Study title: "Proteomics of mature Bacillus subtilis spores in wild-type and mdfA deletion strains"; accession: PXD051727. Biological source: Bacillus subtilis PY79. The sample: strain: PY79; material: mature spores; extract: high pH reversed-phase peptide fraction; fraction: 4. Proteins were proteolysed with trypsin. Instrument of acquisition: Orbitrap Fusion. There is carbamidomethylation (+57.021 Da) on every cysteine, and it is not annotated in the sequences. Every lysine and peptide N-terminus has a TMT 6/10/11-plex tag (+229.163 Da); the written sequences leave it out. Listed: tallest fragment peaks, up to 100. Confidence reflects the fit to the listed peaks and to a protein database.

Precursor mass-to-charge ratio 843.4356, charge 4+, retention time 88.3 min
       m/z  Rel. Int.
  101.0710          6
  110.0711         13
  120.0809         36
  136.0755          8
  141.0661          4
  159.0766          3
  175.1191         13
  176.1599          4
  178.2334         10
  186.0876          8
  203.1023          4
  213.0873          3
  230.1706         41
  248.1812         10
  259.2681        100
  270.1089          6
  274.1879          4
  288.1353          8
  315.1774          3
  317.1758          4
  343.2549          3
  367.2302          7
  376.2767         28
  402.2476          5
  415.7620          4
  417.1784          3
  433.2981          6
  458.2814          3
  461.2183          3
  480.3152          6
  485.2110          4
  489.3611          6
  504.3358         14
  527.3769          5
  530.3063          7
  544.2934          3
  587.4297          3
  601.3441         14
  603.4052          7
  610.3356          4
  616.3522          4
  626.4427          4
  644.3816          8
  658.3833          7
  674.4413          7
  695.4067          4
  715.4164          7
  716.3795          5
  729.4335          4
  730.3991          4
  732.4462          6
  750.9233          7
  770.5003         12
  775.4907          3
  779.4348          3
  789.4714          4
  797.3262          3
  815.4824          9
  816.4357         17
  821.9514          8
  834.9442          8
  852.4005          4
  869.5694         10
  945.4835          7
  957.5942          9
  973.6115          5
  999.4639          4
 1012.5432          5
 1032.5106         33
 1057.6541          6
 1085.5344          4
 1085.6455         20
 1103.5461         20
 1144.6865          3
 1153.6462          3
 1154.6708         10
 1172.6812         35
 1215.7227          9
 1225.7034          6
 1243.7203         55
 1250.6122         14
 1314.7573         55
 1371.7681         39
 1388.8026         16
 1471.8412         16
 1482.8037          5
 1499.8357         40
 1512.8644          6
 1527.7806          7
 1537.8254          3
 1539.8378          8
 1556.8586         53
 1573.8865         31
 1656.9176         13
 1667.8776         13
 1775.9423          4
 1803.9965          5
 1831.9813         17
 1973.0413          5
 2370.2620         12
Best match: LALVSGVFAESGQNASSTDEM(ox)LEDAVQK (confidence 90%)
Modified residues: oxidation on M21 | Molecular formula: C138[13C]8H238N34[15N]2O52S | Calculated monoisotopic mass: 3369.7016 Da | Error: +3.5 ppm | Intensity explained: 15% | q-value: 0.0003 | Source protein: Pyruvate kinase (pyk, P80885) | Residues: 411-438 | Taxon: Bacillus subtilis | Precursor neutral mass: 3369.713 Da | Stretches of unproven order: A2-L3, S5-G6, F8-E23
Peak labels: 101.0710 -> imm Q; 120.0809 -> imm F; 230.1706 -> cleaved tag; 343.2549 -> b1; 376.2767 -> y1; 504.3358 -> y2; 527.3769 -> b3; 603.4052 -> y3; 626.4427 -> b4; 674.4413 -> y4; 770.5003 -> b6; 789.4714 -> y5; 869.5694 -> b7
Apparently also in the isolation window: KQNQQSAAGQGQFGTEFASETNAQQVR, 4+, precursor 842.93. Ions: 175.1191 -> y1; 274.1879 -> y2; 402.2476 -> y3; 530.3063 -> y4; 601.3441 -> y5; 816.4357 -> y7; 945.4835 -> y8; 957.5942 -> b4; 1032.5106 -> y9; 1085.6455 -> b5; 1103.5461 -> y10; 1172.6812 -> b6; 1243.7203 -> b7; 1250.6122 -> y11; 1314.7573 -> b8; 1499.8357 -> b10; 1556.8586 -> b11; 1831.9813 -> b13